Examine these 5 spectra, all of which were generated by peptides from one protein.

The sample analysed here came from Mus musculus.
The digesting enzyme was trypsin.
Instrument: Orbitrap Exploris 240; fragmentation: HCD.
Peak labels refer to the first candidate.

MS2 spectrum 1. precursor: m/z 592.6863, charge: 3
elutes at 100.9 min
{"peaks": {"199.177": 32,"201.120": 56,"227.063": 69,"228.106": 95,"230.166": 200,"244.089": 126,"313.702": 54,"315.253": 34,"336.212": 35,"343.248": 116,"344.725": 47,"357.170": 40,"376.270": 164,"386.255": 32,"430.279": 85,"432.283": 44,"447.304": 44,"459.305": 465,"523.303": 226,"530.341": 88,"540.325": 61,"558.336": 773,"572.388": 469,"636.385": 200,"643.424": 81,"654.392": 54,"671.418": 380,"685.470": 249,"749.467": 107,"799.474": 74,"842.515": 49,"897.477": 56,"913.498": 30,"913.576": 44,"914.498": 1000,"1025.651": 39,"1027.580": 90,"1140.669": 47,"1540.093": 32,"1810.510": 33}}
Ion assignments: 230.166: cleaved tag, 244.089: int. QD, 315.253: a1, 343.248: b1, 357.170: int. IQD, 376.270: y1, 430.279: b2, 459.305: y2-CH4SO, 523.303: y2, 530.341: a3, 540.325: b3-H2O, 558.336: b3, 572.388: y3-CH4SO, 636.385: y3, 643.424: a4, 654.392: b4-NH3, 671.418: b4, 685.470: y4-CH4SO, 749.467: y4, 799.474: b5, 897.477: b6-NH3, 913.576: y6-CH4SO, 914.498: b6, 1027.580: b7, 1140.669: b8
Match: [TMT6plex]-LSQIQDILLM[Oxidation]K[TMT6plex] [high]

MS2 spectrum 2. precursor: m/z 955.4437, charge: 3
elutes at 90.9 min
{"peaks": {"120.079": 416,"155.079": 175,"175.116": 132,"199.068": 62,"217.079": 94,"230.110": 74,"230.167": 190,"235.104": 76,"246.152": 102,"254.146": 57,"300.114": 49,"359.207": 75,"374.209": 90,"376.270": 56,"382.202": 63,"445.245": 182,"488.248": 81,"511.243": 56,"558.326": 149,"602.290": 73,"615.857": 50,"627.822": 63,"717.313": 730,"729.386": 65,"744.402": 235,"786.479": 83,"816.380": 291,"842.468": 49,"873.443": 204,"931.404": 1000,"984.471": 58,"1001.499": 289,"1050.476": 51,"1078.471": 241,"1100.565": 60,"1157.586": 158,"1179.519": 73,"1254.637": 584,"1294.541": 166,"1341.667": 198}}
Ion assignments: 120.079: immonium F, 155.079: int. PG, 175.116: y1, 199.068: int. TD-H2O, 217.079: int. TD, 230.110: int. TQ, 230.167: cleaved tag, 246.152: y2, 254.146: int. PGV, 359.207: b1, 374.209: y3, 382.202: int. PGVQ, 445.245: y4, 488.248: b2, 511.243: int. PGVQE, 558.326: y5, 602.290: b3, 627.822: y11^2, 717.313: b4, 744.402: y6, 816.380: b5, 873.443: y7, 931.404: b6, 984.471: y8-NH3, 1001.499: y8, 1050.476: a7, 1078.471: b7, 1100.565: y9, 1157.586: y10, 1179.519: b8, 1254.637: y11, 1294.541: b9, 1341.667: y12
Match: [TMT6plex]-EENDVDFTDTQSPGVQEWLAQAR [high]

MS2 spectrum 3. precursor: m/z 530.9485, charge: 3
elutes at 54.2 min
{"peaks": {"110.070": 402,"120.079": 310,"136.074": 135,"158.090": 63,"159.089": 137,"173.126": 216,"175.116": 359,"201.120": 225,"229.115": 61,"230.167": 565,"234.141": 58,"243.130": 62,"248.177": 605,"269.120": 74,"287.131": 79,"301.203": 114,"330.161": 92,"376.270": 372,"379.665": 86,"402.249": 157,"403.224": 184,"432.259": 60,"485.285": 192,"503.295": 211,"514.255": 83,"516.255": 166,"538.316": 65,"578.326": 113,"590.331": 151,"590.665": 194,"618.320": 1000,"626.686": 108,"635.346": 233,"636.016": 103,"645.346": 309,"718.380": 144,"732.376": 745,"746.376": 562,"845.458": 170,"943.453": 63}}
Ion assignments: 158.090: y1-NH3, 173.126: int. LS-CO, 175.116: y1, 201.120: int. LS, 229.115: int. EV, 230.167: cleaved tag, 243.130: int. LE, 287.131: y2-NH3, 301.203: b1, 330.161: int. SLE, 402.249: b2, 403.224: y3, 485.285: b3-H2O, 503.295: b3, 514.255: y4-H2O, 618.320: b4, 645.346: y5, 718.380: a5, 732.376: y6, 746.376: b5, 845.458: y7
Match: [TMT6plex]-ATTDQLSLEVER [high]

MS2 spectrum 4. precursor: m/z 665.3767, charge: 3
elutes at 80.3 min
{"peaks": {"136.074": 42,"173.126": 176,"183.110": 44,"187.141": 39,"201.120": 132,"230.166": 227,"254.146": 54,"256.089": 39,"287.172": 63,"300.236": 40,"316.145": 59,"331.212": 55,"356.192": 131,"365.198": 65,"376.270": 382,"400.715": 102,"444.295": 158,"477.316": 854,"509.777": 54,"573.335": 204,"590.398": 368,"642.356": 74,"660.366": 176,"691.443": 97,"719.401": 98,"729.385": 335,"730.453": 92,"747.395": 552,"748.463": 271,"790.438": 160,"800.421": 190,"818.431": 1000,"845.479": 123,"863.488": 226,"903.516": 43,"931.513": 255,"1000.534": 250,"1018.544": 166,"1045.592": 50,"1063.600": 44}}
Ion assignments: 173.126: int. IS-CO, 183.110: int. IS-H2O, 201.120: int. IS, 230.166: cleaved tag, 316.145: int. SLD, 331.212: b1, 376.270: y1, 444.295: b2, 477.316: y2, 573.335: b3, 590.398: y3, 642.356: b4-H2O, 660.366: b4, 691.443: y4, 719.401: a5, 729.385: b5-H2O, 730.453: y5-H2O, 747.395: b5, 748.463: y5, 790.438: a6, 800.421: b6-H2O, 818.431: b6, 845.479: y6-H2O, 863.488: y6, 903.516: a7, 931.513: b7, 1000.534: b8-H2O, 1018.544: b8, 1045.592: y8-H2O, 1063.600: y8
Match: [TMT6plex]-TLESSAISLDGTLTK[TMT6plex] [high]

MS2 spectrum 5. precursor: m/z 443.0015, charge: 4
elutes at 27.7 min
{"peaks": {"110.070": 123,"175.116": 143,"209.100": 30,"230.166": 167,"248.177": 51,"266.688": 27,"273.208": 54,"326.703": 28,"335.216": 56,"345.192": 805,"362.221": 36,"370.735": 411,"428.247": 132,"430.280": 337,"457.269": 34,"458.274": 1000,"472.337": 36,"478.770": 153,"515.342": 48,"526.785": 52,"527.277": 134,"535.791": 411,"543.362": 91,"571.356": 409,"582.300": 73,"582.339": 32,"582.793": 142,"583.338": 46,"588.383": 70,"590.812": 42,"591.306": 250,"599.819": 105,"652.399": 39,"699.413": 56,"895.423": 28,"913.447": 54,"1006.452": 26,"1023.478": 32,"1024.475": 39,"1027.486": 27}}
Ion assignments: 110.070: immonium H, 175.116: y1, 209.100: int. AH, 230.166: cleaved tag, 266.688: y2^2, 326.703: y3-NH3^2, 335.216: y3^2, 345.192: b1, 362.221: y4-NH3^2, 370.735: y4^2, 428.247: y5^2, 430.280: a2, 458.274: b2, 478.770: y6^2, 515.342: y2-NH3, 526.785: y7-H2O^2, 527.277: y7-NH3^2, 535.791: y7^2, 543.362: a3, 571.356: b3, 590.812: y8-H2O^2, 591.306: y8-NH3^2, 599.819: y8^2, 652.399: y3-NH3, 699.413: b4
Match: [TMT6plex]-DLLQNTDAHK[TMT6plex]R [high]

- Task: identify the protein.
  Nesprin-1 (Syne1, Q6ZWR6).